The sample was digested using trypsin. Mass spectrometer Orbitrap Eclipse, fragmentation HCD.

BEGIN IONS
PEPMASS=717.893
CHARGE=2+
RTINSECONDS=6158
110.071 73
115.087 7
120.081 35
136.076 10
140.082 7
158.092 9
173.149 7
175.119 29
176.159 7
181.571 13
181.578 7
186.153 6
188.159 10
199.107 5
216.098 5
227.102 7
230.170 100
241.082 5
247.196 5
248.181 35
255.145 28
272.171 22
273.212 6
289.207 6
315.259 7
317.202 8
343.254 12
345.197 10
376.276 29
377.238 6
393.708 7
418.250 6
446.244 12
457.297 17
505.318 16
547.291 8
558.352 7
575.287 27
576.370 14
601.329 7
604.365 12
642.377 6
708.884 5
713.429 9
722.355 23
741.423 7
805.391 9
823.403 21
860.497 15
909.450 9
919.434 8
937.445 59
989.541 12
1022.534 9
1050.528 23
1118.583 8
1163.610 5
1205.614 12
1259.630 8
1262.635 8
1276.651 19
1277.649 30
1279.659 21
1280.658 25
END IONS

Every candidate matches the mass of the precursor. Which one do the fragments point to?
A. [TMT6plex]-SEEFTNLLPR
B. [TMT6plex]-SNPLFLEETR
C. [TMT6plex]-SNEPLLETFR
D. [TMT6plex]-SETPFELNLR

Selected: A, [TMT6plex]-SEEFTNLLPR.

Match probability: 0.99
Peaks accounted for: imm. F 120.081, y1-NH3+ 158.092, y1+ 175.119, tag ion 230.170, y2-NH3+ 255.145, y2+ 272.171, a1+ 289.207, b1+ 317.202, a2+ 418.250, b2+ 446.244, a3+ 547.291, b3+ 575.287, p-H2O++ 708.884, y6+ 713.429, b4+ 722.355, b5-H2O+ 805.391, b5+ 823.403, y7+ 860.497, a6+ 909.450, b6-H2O+ 919.434, b6+ 937.445, y8+ 989.541, a7+ 1022.534, b7+ 1050.528, y9+ 1118.583, b8+ 1163.610